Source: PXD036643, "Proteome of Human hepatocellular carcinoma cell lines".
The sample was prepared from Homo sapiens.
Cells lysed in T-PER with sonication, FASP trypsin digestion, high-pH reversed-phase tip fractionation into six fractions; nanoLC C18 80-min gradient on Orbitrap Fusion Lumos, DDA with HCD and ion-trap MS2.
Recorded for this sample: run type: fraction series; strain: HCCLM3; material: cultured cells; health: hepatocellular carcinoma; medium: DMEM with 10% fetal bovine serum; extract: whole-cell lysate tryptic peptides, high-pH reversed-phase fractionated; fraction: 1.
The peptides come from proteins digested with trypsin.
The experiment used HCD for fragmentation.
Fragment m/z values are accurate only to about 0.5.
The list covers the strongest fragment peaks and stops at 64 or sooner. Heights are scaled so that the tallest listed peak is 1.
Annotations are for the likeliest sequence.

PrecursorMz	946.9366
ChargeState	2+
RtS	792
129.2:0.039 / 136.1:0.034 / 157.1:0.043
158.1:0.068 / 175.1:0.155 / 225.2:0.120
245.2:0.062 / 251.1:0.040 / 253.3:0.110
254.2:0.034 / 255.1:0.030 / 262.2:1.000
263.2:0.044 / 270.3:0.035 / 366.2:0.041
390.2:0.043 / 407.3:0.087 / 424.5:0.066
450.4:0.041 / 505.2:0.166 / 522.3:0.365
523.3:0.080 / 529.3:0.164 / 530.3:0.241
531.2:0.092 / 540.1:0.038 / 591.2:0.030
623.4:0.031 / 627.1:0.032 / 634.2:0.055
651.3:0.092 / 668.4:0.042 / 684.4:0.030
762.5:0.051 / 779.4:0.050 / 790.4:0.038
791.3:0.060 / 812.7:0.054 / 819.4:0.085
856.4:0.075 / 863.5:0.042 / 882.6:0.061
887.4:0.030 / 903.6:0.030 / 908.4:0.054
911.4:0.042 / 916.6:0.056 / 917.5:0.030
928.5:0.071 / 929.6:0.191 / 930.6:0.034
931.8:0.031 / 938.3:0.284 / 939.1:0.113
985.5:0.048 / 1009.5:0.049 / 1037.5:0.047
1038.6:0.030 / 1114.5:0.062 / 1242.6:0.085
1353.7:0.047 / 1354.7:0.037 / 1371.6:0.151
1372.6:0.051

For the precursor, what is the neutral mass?
Subtract 1.00728 from the m/z and multiply the result by 2: 1891.859 Da.

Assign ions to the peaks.
262.2 (y2), 522.3 (b4), 505.2 (b4-NH3), 175.1 (y1), 1371.6 (y12), 253.3 (b2-NH3), 651.3 (b5), 407.3 (b3), 1242.6 (y11), 523.3 (b4 iso1), 856.4 (y8), 158.1 (y1-NH3), 1114.5 (y10), 245.2 (y2-NH3), 634.2 (b5-NH3), 908.4 (b7), 762.5 (b6-NH3), 1372.6 (y12 iso1), 779.4 (b6), 985.5 (y9), 1037.5 (b8), 157.1 (y1-H2O), 390.2 (b3-NH3), 129.2 (a1), 540.1 (y4), 270.3 (b2), 136.1 (Imm-Y), 623.4 (a5), 684.4 (y6), 1038.6 (b8 iso1)

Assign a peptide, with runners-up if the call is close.
RLHDEKEETAGSYDSR - secure

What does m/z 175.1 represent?
m/z: 175.1 | Ion: y1 | Description: the last residue (R), charge 1+

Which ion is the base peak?
The signal at m/z 262.2 corresponds to y2, namely the last 2 residues (SR), charge 1+.